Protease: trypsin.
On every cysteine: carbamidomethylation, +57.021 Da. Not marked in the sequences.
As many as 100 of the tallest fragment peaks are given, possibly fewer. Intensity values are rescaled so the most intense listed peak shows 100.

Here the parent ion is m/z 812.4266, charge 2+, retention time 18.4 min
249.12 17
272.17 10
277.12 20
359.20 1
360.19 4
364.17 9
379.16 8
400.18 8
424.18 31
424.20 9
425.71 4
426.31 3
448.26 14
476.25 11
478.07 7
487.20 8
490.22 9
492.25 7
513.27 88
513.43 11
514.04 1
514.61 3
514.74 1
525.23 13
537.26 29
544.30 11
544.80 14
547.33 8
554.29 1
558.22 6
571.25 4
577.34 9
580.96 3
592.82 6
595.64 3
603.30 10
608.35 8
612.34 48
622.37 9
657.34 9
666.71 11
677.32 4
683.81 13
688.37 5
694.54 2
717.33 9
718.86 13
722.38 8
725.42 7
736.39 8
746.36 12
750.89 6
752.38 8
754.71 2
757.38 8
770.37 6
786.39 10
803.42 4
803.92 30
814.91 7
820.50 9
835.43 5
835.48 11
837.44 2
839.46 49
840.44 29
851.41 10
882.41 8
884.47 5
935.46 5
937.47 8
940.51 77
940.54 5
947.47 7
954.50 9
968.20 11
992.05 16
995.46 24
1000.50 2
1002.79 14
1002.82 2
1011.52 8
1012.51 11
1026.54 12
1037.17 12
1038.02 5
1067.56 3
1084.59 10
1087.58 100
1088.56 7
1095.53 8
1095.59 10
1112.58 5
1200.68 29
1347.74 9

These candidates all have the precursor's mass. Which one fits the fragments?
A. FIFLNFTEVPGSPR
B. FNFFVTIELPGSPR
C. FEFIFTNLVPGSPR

C - FEFIFTNLVPGSPR. Matches among the b and y ions: 5 for A, 3 for B and 14 for C.

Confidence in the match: 0.99
Assignments: 1087.58 is y10+; 513.27 is y5+; 940.51 is y9+; 839.46 is y8+; 612.34 is y6+; 424.18 is b3+; 803.92 is precursor-NH3++; 1200.68 is y11+; 537.26 is b4+; 277.12 is b2+; 249.12 is a2+; 544.80 is y10++ isotope; 544.30 is y10++; 476.25 is IFTN internal; 1012.51 is b8+; 272.17 is y2+; 1347.74 is y12+; 882.41 is b7-NH3+; 725.42 is y7+; 803.42 is precursor-H2O++; 359.20 is y3+